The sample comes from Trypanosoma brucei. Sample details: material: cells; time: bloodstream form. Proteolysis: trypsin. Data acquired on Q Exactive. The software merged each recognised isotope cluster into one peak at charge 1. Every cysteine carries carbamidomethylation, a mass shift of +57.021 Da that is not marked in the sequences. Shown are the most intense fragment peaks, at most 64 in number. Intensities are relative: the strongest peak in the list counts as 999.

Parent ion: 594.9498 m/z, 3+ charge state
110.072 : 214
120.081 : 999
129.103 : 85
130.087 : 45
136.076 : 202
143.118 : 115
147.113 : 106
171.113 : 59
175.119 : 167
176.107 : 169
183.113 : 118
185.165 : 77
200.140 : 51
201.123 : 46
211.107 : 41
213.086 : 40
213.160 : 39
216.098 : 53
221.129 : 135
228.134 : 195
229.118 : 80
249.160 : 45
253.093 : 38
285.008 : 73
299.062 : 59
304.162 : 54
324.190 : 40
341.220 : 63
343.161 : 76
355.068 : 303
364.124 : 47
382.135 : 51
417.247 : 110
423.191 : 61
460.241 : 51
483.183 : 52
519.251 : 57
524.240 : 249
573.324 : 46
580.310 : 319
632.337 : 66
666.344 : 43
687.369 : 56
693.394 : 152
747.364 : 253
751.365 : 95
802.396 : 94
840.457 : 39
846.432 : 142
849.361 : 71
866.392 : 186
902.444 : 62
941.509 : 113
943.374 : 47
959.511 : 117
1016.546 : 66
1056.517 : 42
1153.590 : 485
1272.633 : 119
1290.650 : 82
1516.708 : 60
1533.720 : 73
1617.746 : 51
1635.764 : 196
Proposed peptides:
1. FTEDHPDTFLYIER [high]
PTMs: none
Elemental formula: C82H115N19O26
Precursor error: +0.8 ppm
Backbone bonds with an ion: 10 of 13
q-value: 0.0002
From protein: DUF4833 domain-containing protein (Tb10.70.6610, Q38C97)
Position in protein: 40-53
Interpreted peaks: 120.081 [imm. F]; 1153.590 [y9]; 580.310 [y4]; 110.072 [imm. H]; 136.076 [imm. Y]; 1635.764 [y13]; 175.119 [y1]; 693.394 [y5]; 221.129 [a2]; 1272.633 [y10-H2O]; 941.509 [y7]; 417.247 [y3]; 1290.650 [y10]; 1516.708 [y12-H2O]; 304.162 [y2]; 483.183 [int(TEDH)]; 382.135 [int(EDH)]; 1617.746 [y13-H2O]; 364.124 [int(EDH-H2O)]; 943.374 [b8]; 213.086 [int(PD)]; 840.457 [y6]; 253.093 [int(DH)]